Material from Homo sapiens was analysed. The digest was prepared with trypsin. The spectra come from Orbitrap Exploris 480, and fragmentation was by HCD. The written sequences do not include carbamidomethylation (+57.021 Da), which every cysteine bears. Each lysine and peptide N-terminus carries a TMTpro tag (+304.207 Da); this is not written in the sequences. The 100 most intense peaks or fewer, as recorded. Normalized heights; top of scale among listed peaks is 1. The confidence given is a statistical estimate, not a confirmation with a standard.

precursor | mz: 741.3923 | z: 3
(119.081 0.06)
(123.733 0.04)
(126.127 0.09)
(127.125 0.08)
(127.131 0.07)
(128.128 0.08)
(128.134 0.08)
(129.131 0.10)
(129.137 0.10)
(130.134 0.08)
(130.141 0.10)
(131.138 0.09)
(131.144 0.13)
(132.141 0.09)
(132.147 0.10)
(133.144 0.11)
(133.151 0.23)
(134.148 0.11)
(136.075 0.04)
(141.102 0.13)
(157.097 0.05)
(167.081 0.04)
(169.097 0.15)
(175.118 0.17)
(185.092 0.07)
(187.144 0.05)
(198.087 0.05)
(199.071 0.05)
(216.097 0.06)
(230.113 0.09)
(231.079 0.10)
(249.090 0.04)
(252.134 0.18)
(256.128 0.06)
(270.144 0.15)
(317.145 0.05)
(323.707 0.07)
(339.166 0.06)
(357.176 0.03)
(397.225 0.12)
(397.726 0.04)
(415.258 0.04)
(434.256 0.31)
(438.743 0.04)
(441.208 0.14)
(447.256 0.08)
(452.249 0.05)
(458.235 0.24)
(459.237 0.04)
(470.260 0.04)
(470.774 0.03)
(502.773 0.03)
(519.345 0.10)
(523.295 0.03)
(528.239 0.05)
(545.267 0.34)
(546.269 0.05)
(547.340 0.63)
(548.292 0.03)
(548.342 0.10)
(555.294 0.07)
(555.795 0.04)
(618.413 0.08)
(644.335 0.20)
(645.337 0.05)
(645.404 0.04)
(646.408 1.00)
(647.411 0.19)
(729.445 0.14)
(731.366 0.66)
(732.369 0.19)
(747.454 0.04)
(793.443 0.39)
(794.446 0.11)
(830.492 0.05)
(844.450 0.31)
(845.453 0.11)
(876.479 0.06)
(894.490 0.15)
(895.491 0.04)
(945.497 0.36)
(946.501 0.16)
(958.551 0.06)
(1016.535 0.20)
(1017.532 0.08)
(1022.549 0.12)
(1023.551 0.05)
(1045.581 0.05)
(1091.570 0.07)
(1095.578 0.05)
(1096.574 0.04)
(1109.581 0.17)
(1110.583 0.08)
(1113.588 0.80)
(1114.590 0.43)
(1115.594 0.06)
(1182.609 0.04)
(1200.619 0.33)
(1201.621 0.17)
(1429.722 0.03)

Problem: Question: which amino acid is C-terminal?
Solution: Arginine (R)

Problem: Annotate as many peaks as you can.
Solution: 646.408 is b3, 1113.588 is y11, 731.366 is y7, 547.340 is b2, 1114.590 is y11+i, 793.443 is b4, 945.497 is y9, 545.267 is y5, 1200.619 is y12, 844.450 is y8, 434.256 is b1, 458.235 is y4, 133.151 is tag reporter, 1016.535 is y10, 644.335 is y6, 647.411 is b3+i, 732.369 is y7+i, 252.134 is int PAT-H2O, 1201.621 is y12+i, 175.118 is y1, 1109.581 is b7, 946.501 is y9+i, 169.097 is int PA, 270.144 is int PAT, 894.490 is b5, 729.445 is b4-CH4SO, 441.208 is y4-NH3, 141.102 is int PA-CO, 131.144 is tag reporter, 1022.549 is b6, 845.453 is y8+i, 133.144 is tag reporter, 794.446 is b4+i, 134.148 is tag reporter, 548.342 is b2+i, 129.137 is tag reporter, 132.147 is tag reporter, 130.141 is tag reporter, 129.131 is tag reporter, 231.079 is int M(ox)T-H2O, 519.345 is a2, 230.113 is int TQ, 131.138 is tag reporter, 126.127 is tag reporter, 132.141 is tag reporter, 130.134 is tag reporter, 128.134 is tag reporter, 127.125 is tag reporter, 1017.532 is y10+i, 128.128 is tag reporter, 618.413 is a3, 1110.583 is b7+i, 127.131 is tag reporter, 185.092 is int SP, 1091.570 is b7-H2O, 876.479 is b5-H2O, 1115.594 is y11+2i, 256.128 is int SPA, 958.551 is b6-CH4SO, 216.097 is int QS, 1095.578 is y11-H2O, 830.492 is b5-CH4SO, 1045.581 is b7-CH4SO, 317.145 is int TQS, 157.097 is int SP-CO, 198.087 is int QS-H2O, 645.337 is y6+i, 528.239 is y5-NH3, 1023.551 is b6+i, 546.269 is y5+i, 1182.609 is y12-H2O, 1096.574 is y11-H2O+i, 895.491 is b5+i, 459.237 is y4+i, 249.090 is int M(ox)T, 167.081 is int SP-H2O, 470.260 is int PATLS, 548.292 is y11-H2O^2, 357.176 is int SPAT, 1429.722 is y14

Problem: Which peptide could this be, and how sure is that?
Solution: EIVM(ox)TQSPATLSVSPGER (confidence 99%)

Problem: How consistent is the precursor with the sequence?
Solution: The m/z calculates to 741.3934, so the error is -1.5 ppm.

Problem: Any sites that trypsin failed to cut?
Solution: None present.

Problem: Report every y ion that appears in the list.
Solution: y1, y4, y5, y6, y7, y8, y9, y10, y11, y12 and y14.